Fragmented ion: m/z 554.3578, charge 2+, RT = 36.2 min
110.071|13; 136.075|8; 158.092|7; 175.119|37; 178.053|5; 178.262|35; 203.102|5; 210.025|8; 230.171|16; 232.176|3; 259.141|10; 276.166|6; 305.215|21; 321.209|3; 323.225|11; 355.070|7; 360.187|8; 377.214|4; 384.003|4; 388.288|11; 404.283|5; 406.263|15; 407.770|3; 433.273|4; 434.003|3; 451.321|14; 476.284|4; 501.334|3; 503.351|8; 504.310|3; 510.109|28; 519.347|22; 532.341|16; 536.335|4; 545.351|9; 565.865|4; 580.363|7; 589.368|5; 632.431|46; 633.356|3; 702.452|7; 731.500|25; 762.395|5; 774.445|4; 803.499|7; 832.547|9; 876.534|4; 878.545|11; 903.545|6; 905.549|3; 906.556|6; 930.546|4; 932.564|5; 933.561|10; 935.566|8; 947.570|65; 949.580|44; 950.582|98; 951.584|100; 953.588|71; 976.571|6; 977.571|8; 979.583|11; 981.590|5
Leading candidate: (tmtpro)-TIIVTTR - probable, 95% or (tmtpro)-TLLVTTR - outside chance, 5%
Precursor error: +2.4 ppm; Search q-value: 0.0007; Order taken from the database: none
Fragment annotation, assuming the first:
158.092,y1-17
175.119,y1
259.141,y2-17
276.166,y2
305.215,whole tag
360.187,y3-17
377.214,y3
406.263,b1
476.284,y4
501.334,b2-18
519.347,b2
545.351,prec-18^2+
589.368,y5
632.431,b3
702.452,y6
731.500,b4
832.547,b5

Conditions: Organism(s): Mus musculus. Experimental condition: material: heart. Digest: trypsin. The peptide ions were fragmented by HCD; the mass spectrometer was Orbitrap Fusion Lumos.